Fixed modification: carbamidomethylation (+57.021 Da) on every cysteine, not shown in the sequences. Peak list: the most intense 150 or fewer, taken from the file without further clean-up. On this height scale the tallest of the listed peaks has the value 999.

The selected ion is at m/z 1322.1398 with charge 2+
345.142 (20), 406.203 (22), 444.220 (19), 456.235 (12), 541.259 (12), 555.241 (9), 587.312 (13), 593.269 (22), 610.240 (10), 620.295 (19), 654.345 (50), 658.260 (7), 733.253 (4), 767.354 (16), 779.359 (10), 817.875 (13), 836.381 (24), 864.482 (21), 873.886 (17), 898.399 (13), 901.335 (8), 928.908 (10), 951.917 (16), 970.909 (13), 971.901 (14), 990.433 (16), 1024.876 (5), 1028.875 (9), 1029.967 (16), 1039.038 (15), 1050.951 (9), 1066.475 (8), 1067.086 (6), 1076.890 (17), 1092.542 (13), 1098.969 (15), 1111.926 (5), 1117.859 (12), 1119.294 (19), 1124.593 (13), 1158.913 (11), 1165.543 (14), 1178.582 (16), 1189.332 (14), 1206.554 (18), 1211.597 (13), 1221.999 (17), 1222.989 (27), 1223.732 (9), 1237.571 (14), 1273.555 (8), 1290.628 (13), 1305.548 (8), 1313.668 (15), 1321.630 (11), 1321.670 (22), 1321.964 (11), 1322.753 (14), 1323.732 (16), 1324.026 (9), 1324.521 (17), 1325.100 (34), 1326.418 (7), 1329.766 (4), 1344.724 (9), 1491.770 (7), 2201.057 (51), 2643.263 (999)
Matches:
1) VASGEPLPLEQDEITLDGWAM[+15.9949]EAR, 0.90
Modified residues: oxidation on M21
Molecular formula: C114H179N29O41S
Theoretical neutral mass: 2642.2534 Da
Error: +4.4 ppm
Share of listed intensity explained: 58%
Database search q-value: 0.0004
Protein's organism: Caulobacter vibrioides
Measured neutral mass: 2642.265 Da
Ion assignments:
593.269 y5
779.359 y6
836.381 y7
1165.543 y10
541.259 b6
654.345 b7
864.482 b9
2643.263 prec

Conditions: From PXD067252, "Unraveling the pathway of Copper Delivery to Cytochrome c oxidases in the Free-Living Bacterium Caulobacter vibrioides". The sample was obtained from Caulobacter vibrioides NA1000. Conditions of this sample: strain: NA1000; material: whole cells. The proteins had been digested by trypsin. The instrument was timsTOF Pro.